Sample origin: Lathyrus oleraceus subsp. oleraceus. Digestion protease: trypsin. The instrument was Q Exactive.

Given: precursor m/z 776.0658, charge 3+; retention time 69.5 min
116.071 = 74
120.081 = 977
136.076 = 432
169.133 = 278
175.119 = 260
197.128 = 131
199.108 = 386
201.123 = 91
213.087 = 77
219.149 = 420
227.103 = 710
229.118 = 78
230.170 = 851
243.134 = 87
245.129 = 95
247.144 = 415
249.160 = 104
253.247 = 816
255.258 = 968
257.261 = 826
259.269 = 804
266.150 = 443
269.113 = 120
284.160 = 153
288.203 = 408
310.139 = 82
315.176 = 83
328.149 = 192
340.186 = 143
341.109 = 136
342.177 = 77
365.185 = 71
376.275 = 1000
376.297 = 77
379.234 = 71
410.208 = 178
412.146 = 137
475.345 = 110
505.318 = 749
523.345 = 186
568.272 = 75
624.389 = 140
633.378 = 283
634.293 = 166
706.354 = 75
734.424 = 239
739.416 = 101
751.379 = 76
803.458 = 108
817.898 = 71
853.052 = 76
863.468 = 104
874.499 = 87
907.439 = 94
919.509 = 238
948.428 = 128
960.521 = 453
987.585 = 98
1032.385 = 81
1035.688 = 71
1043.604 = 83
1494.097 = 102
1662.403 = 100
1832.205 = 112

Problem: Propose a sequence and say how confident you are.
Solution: VFYLGGNPEIEFPETQEK[+229.1629] (confidence 0.99)

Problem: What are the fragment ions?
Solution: 376.28 [y1], 120.08 [immonium F], 230.17 [intact tag], 505.32 [y2], 960.52 [y6], 136.08 [immonium Y], 219.15 [a2], 247.14 [b2], 633.38 [y3], 734.42 [y4], 328.15 [int. PET], 410.21 [b3], 340.19 [int. PEI], 863.47 [y5], 310.14 [int. PET-H2O], 342.18 [int. LGGN], 751.38 [b7]

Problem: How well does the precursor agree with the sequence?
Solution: The calculated m/z comes out at 776.0650, for an error of +1.0 ppm.

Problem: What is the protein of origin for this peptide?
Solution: Cupin type-1 domain-containing protein (KIW84_061704, A0A9D4W4Y0, Pisum sativum), residues 186 to 203.

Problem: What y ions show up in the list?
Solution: y1, y2, y3, y4, y5 and y6.

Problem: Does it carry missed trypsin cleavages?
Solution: Missed cleavages: none.